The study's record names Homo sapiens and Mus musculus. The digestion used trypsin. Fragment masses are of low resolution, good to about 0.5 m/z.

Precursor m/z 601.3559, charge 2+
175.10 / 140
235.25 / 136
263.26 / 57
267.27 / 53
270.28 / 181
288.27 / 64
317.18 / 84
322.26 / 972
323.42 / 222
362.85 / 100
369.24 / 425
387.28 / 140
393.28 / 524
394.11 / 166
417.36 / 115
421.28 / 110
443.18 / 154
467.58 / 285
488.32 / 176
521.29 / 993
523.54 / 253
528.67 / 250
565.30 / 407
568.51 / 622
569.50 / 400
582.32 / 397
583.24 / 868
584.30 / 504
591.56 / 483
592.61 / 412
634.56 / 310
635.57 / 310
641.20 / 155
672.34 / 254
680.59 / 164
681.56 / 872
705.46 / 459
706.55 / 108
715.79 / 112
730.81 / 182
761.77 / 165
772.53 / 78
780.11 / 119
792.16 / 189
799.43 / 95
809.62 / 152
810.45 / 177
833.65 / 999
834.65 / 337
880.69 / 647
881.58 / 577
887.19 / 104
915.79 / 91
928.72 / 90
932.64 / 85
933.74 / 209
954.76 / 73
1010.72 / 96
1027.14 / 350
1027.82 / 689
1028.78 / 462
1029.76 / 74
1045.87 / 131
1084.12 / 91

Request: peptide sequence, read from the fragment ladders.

Precursor record: m/z 601.3559 | charge 2+ | neutral mass 1200.697 Da.

From the C-terminus, the y series, with water plus one proton (19.018) as its origin:
y1 175.10: +156.08 = R
y2 322.26: +147.16 = F
y3 393.28: +71.02 = A
y4 521.29: +128.01 = K/Q
y5 634.56: +113.27 = L/I
y6 705.46: +70.90 = A
y7 833.65: +128.19 = K/Q
y8 932.64: +98.99 = V
y9 1045.87: +113.23 = L/I
What remains between the final y ion and the whole peptide (MH+)? 155.83 = possibly R, or G + V

We read the b series from the N-terminus, starting from a proton (1.007):
b2 270.28: +269.27 = possibly L/I + R
b3 369.24: +98.96 = V
b5 568.51: +199.27 = possibly A + K/Q
b6 681.56: +113.05 = L/I
b7 809.62: +128.06 = K/Q
b8 880.69: +71.07 = A
b9 1027.82: +147.13 = F
Subtract the last b ion from the whole peptide (MH+, less water): 155.87 = R

Partial sequence: <gap 155.83>LV(K/Q)AL(K/Q)AFR. I and L are not distinguished.

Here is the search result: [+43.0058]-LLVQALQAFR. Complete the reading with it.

- [+43.0058]-L: calculated 156.090, observed 155.83
Peptide mass: 1200.698 Da (calculated).

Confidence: fairly high, 90%
Explained peaks: 175.10 (y1), 270.28 (b2), 322.26 (y2), 369.24 (b3), 393.28 (y3), 394.11 (y3 M+1), 417.36 (y7^2), 521.29 (y4), 523.54 (y9^2), 568.51 (b5), 634.56 (y5), 681.56 (b6), 705.46 (y6), 706.55 (y6 M+1), 809.62 (b7), 833.65 (y7), 834.65 (y7 M+1), 880.69 (b8), 932.64 (y8), 1010.72 (b9-NH3), 1027.82 (b9), 1028.78 (b9 M+1), 1045.87 (y9)